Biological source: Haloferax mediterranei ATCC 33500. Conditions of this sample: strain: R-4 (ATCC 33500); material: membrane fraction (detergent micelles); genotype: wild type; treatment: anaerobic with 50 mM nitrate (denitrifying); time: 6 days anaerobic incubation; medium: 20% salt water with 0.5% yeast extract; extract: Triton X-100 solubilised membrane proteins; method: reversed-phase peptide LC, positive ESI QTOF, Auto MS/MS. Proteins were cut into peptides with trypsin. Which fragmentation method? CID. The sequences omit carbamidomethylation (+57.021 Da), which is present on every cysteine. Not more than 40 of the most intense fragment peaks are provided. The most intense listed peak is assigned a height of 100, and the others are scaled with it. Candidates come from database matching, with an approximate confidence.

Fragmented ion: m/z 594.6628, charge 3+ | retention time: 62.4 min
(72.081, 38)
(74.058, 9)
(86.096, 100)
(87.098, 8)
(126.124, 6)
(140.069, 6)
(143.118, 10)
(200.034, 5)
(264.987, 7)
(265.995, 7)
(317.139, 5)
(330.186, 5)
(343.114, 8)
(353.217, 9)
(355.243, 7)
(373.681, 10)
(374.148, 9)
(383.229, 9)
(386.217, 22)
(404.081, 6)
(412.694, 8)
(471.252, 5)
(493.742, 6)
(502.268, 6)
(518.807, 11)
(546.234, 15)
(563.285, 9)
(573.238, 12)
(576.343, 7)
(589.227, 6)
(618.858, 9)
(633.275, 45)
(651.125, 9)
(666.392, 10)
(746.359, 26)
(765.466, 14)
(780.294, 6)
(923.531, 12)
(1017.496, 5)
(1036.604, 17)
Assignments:
m/z 386.217: y3 +PNR
m/z 546.234: y4 +C
m/z 633.275: y5 +S
m/z 317.139: y5++
m/z 746.359: y6 +I
m/z 373.681: y6++
m/z 1017.496: y9 +TGI
m/z 355.243: b3 +VVR
m/z 666.392: b6 +PDV
m/z 765.466: b7 +V
m/z 383.229: b7++
m/z 923.531: b9 +TG
m/z 1036.604: b10 +I
m/z 518.807: b10++
m/z 618.858: b12++ +IS
m/z 72.081: immonium V
m/z 74.058: immonium T
m/z 86.096: immonium L/I
m/z 87.098: immonium L/I M+1
Sequences that fit:
- VVRPDVVTGIISCPNR, probability 99%
Modified residues: only the fixed ones
Formula: C76H132N24O23S
Calculated monoisotopic mass: 1780.9618 Da
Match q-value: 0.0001
Neutral mass: 1780.967 Da